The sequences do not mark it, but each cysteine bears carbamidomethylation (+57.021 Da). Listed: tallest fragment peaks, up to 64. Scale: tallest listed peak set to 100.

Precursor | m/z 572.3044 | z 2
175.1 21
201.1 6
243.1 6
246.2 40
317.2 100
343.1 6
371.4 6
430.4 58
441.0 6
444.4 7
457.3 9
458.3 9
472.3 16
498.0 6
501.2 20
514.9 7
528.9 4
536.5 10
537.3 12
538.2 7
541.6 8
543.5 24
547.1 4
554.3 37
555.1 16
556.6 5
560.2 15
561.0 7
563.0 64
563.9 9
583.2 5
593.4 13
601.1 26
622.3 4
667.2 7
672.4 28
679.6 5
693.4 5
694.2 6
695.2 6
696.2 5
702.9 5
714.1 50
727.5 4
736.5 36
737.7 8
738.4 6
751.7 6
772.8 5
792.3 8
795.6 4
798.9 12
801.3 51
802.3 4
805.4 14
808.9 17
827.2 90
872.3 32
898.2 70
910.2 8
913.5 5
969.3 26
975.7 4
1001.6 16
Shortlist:
1. AAEAEEILAAR	confident
Modifications: none
Molecular formula: C48H82N14O18
Calculated monoisotopic mass: 1142.5932 Da
Explained intensity: 66%
Bonds covered: 9 of 10
Measured neutral mass: 1142.594 Da
Order not shown by the fragments: none
Fragment assignments: y1 = 175.1, y2 = 246.2, y3 = 317.2, b4 = 343.1, y4 = 430.4, b5 = 472.3, y9^2 = 501.2, y5 = 543.5, p-H2O^2 = 563.0, b6-H2O = 583.2, b6 = 601.1, y6 = 672.4, b7 = 714.1, y7 = 801.3, y7 13C = 802.3, b8 = 827.2, y8 = 872.3, b9 = 898.2, b10 = 969.3, y9 = 1001.6

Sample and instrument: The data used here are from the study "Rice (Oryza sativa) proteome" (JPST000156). Sampled organism(s): Oryza sativa. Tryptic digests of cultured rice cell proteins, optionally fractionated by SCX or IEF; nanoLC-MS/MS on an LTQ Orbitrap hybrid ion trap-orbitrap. The protease used was trypsin. Which instrument? LTQ Orbitrap. Fragment masses are of low resolution, good to about 0.5 m/z.